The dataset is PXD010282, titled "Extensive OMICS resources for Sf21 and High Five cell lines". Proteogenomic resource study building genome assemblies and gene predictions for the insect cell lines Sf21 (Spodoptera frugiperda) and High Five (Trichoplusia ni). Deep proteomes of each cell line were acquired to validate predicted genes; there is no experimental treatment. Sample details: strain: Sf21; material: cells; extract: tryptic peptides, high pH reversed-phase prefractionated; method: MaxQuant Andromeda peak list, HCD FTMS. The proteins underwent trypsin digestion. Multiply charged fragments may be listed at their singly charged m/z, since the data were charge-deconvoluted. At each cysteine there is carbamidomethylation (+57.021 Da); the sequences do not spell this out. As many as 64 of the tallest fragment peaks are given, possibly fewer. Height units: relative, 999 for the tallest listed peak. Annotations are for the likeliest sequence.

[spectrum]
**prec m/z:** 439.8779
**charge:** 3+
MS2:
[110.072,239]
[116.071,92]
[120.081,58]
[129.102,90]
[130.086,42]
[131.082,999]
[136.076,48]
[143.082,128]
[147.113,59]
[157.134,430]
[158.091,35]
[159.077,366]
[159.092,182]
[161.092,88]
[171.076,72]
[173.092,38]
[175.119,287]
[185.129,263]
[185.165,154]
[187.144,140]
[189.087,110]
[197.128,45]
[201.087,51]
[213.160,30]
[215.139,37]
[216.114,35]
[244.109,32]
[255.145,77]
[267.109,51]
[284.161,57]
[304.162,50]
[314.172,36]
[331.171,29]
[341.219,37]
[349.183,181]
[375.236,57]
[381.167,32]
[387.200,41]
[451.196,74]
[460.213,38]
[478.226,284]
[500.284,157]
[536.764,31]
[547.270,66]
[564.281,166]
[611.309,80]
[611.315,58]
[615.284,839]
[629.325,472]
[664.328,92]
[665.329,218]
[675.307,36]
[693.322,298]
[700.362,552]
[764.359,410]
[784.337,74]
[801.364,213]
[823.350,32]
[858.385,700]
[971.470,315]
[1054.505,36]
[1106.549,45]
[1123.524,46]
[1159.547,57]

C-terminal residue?
Residue: arginine (R).

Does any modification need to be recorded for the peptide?
No modifications to list.

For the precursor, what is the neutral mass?
It is 1316.612 Da, since (m/z − 1.00728) × 3 gives that value.

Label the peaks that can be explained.
131.082: a2+; 615.284: y5+; 858.385: y7+; 159.077: b2+; 971.470: y8+; 175.119: y1+; 478.226: y4+; 110.072: Imm-H; 801.364: y6+; 159.092: Imm-W; 349.183: y3+; 187.144: int TL-CO; 189.087: int ST; 161.092: int ST-CO; 784.337: y6-NH3+; 171.076: int ST-H2O; 1159.547: y10+; 267.109: int HE; 197.128: int TL-H2O; 460.213: y4-H2O+; 215.139: int TL; 1054.505: y9-H2O+; 216.114: int GW-CO; 158.091: y1-NH3+; 244.109: int GW; 381.167: int GWH; 536.764: y9++; 331.171: y3-H2O+

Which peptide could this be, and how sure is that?
1. SASTLGWHESSR, probability 0.99

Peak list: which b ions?
b2.

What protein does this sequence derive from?
Tensin isoform X1 (LOC118278387, A0A9R0EV09, Spodoptera frugiperda), residues 798 to 809 (not unique: other genes encoding it, 2).

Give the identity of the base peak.
m/z 131.082 represents a2+, namely the first 2 residues (SA), charge 1+, minus CO.

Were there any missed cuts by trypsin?
Missed cleavages: none.